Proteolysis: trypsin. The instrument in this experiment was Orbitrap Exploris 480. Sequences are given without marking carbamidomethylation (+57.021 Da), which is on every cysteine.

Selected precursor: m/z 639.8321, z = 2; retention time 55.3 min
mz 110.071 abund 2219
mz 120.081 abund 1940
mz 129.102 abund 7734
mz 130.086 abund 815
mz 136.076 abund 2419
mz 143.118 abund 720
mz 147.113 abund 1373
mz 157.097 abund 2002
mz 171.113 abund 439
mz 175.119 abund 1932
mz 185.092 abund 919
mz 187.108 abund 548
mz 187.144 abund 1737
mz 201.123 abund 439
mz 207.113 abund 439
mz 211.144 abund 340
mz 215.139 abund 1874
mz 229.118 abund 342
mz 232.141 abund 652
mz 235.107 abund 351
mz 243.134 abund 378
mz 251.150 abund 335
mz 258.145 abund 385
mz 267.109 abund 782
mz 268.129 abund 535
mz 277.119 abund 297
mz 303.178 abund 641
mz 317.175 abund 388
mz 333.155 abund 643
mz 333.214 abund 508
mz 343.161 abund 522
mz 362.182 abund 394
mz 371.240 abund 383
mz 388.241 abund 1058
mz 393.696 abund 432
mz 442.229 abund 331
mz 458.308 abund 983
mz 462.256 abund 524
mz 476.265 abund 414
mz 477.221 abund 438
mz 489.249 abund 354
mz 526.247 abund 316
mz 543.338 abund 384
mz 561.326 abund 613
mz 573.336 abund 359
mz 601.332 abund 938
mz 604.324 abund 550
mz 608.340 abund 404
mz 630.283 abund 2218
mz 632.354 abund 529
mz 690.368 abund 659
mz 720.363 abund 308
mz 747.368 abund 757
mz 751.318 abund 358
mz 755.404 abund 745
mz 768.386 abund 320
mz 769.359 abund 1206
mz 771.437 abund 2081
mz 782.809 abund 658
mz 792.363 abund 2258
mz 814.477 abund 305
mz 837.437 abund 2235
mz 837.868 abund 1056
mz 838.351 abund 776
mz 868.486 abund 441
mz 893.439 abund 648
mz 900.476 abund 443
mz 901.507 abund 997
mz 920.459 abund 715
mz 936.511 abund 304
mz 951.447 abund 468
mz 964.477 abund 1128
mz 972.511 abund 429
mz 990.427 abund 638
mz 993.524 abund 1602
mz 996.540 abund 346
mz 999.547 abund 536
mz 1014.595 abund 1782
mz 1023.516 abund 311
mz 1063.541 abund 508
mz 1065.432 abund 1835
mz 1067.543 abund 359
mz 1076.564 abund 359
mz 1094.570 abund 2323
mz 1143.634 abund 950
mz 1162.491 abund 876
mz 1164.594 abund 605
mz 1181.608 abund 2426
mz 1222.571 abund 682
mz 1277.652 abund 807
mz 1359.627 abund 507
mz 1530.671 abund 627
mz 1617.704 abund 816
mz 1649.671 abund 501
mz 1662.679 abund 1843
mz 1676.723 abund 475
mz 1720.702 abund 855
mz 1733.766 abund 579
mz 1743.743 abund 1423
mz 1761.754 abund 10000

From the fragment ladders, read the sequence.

Neutral precursor mass: 1277.650 Da, from m/z 639.8321 at charge 2+.

The y-ion series, read from the C-terminus, with a start of 19.018 (water plus a proton):
y1 147.113: +128.095 = K
y3 333.214: +186.101 = tentatively S + V, order unknown
y4 462.256: +129.042 = E
y5 561.326: +99.070 = V
y6 690.368: +129.042 = E
y7 837.437: +147.069 = F
y8 936.511: +99.074 = V
y9 993.524: +57.013 = G
y10 1094.570: +101.046 = T
y11 1181.608: +87.038 = S
The whole peptide (MH+) lies 97.05 above the last y ion, matching P

For the b series, read from the N-terminus and start from a proton (1.007):
b2 185.092: +184.085 = tentatively P + S, order unknown
b4 343.161: +158.069 = tentatively A + S, or G + T, order unknown
b5 442.229: +99.068 = V

Together the steps give PSTGVFEVE{186.101}K, with each open stretch written as its mass.

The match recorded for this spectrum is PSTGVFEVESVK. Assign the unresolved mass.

- SV: calculated 186.100, observed 186.101
Its calculated mass is 1277.650 Da, and the precursor gives 1277.650.

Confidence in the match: 99%
Interpreted peaks: y1 +K at 147.113, y3 +SV at 333.214, y4 +E at 462.256, y5 +V at 561.326, y6 +E at 690.368, y7 +F at 837.437, y8 +V at 936.511, y9 +G at 993.524, y10 +T at 1094.570, y11 +S at 1181.608, b2 +PS at 185.092, b4 +TG at 343.161, b5 +V at 442.229, y1-18 at 129.102, y1-17 at 130.086, y10-18 at 1076.564, b3-18 at 268.129, a2 at 157.097, a3 at 258.145, immonium F at 120.081